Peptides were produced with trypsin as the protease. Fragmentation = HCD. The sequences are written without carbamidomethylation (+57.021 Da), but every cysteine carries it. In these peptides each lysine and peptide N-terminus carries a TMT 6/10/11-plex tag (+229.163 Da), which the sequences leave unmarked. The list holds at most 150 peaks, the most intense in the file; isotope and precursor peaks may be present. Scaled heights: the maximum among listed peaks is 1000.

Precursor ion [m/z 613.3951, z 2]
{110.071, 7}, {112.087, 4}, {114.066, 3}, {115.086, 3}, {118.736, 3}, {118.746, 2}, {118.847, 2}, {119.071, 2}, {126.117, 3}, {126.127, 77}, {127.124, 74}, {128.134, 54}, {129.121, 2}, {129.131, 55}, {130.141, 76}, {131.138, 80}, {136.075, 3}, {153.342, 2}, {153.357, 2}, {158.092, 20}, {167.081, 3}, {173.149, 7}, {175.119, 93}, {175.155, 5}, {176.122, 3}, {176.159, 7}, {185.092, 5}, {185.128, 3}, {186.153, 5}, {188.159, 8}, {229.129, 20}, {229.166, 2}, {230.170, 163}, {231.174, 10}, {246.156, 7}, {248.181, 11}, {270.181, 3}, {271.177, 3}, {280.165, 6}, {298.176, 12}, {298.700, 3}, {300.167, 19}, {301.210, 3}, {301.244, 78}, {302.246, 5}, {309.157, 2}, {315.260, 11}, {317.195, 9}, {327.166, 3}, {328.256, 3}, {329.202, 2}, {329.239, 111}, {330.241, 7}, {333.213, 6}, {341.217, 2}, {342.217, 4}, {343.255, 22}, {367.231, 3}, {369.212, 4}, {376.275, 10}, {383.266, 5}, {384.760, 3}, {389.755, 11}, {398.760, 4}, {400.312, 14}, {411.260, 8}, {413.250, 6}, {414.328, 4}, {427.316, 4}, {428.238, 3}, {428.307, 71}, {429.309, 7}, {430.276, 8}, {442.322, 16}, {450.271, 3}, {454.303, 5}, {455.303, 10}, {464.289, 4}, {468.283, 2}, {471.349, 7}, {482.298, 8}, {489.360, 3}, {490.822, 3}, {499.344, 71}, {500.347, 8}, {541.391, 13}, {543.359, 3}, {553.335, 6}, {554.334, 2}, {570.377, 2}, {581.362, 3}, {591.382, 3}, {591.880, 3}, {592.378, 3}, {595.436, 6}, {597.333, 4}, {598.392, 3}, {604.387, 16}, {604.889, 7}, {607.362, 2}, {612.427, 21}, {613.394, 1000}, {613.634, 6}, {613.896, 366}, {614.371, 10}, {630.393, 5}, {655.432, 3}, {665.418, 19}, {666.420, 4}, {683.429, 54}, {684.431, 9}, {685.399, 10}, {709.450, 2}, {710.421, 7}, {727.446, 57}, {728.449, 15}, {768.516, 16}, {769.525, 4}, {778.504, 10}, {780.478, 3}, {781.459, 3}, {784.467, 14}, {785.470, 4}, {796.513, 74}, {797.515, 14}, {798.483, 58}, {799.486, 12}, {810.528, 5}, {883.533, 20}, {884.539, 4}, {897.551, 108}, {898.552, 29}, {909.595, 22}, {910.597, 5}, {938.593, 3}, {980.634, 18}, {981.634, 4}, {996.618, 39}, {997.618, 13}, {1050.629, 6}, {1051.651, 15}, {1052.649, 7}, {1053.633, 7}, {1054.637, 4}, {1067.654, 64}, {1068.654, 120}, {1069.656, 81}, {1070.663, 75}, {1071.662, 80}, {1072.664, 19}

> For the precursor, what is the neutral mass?
It is 1224.776 Da, since (m/z − 1.00728) × 2 gives that value.

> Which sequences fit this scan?
VVAPSIIAAR
Match confidence: 0.99
Competing matches: none found

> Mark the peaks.
175.119: y1; 246.156: y2; 317.195: y3; 430.276: y4; 543.359: y5; 630.393: y6; 727.446: y7; 798.483: y8; 897.551: y9; 329.239: b1; 428.307: b2; 499.344: b3; 683.429: b5; 796.513: b6; 909.595: b7; 980.634: b8; 158.092: y1-17; 229.129: y2-17; 300.167: y3-17; 413.250: y4-17; 710.421: y7-17; 780.478: y8-18; 781.459: y8-17; 665.418: b5-18; 778.504: b6-18; 301.244: a1; 400.312: a2; 471.349: a3; 655.432: a5; 768.516: a6; 604.387: precursor-18^2; 613.394: precursor^2; 167.081: int PS-18; 185.092: int PS; 185.128: int IA; 280.165: int PSI-18; 298.176: int PSI; 369.212: int APSI; 411.260: int PSII; 482.298: int PSIIA; 553.335: int PSIIAA; 112.087: Imm-R-17; 230.170: whole tag; 126.117: reporter; 126.127: reporter; 127.124: reporter; 128.134: reporter; 129.131: reporter; 130.141: reporter; 131.138: reporter; 176.122: y1 isotope; 231.174: whole tag isotope; 302.246: a1 isotope; 330.241: b1 isotope; 429.309: b2 isotope; 500.347: b3 isotope; 554.334: int PSIIAA isotope; 604.889: precursor-18^2 isotope; 613.896: precursor^2 isotope; 666.420: b5-18 isotope; 684.431: b5 isotope; 728.449: y7 isotope; 769.525: a6 isotope; 797.515: b6 isotope; 799.486: y8 isotope; 898.552: y9 isotope; 910.597: b7 isotope; 981.634: b8 isotope